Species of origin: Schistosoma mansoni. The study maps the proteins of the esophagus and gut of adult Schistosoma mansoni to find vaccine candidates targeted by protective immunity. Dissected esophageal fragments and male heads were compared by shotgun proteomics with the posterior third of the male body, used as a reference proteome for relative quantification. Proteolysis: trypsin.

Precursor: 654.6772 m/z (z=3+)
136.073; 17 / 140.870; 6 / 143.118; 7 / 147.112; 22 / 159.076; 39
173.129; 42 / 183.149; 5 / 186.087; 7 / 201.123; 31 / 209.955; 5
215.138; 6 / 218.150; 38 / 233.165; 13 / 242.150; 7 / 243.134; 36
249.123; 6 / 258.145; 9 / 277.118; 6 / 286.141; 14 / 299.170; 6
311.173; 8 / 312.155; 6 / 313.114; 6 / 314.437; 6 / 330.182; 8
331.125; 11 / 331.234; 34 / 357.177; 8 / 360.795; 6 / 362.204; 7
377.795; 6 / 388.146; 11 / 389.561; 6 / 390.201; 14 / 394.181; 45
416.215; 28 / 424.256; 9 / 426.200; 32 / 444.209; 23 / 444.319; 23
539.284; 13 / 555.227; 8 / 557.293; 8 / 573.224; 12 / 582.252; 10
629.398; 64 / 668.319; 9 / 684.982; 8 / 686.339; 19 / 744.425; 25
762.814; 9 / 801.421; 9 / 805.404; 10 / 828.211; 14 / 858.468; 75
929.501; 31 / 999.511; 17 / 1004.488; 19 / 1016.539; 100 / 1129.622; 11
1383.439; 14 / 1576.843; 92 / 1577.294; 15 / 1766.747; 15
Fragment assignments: 147.112 [y1]; 218.150 [y2]; 331.234 [y3]; 444.319 [y4]; 629.398 [y6]; 744.425 [y7]; 858.468 [y8]; 929.501 [y9]; 1016.539 [y10]; 1129.622 [y11]; 159.076 [b2]; 331.125 [b4]; 444.209 [b5]; 557.293 [b6]; 686.339 [b7]; 201.123 [y2-NH3]; 999.511 [y10-NH3]; 313.114 [b4-H2O]; 426.200 [b5-H2O]; 539.284 [b6-H2O]; 668.319 [b7-H2O]; 416.215 [a5]; 186.087 [internal-AN]; 215.138 [internal-LE-CO]; 242.150 [internal-QI]; 243.134 [internal-LE]; 249.123 [internal-EF-CO]; 277.118 [internal-EF]; 286.141 [internal-DGI]; 299.170 [internal-GQI]; 357.177 [internal-ADGI]; 388.146 [internal-SAND]; 390.201 [internal-LEF]
Peptide call: SADGILEFISANDGQILAK (very strong, 99%)
PTMs: none
Molecular formula: C86H140N22O30
Intensity explained: 64%
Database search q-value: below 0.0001
Protein match: Eukaryotic translation initiation factor 3 subunit B (A0A3Q0KGE3)
Position in protein: 488-506
Taxon: Schistosoma mansoni
Order taken from the database: S1-A2, D3-G4, G14-Q15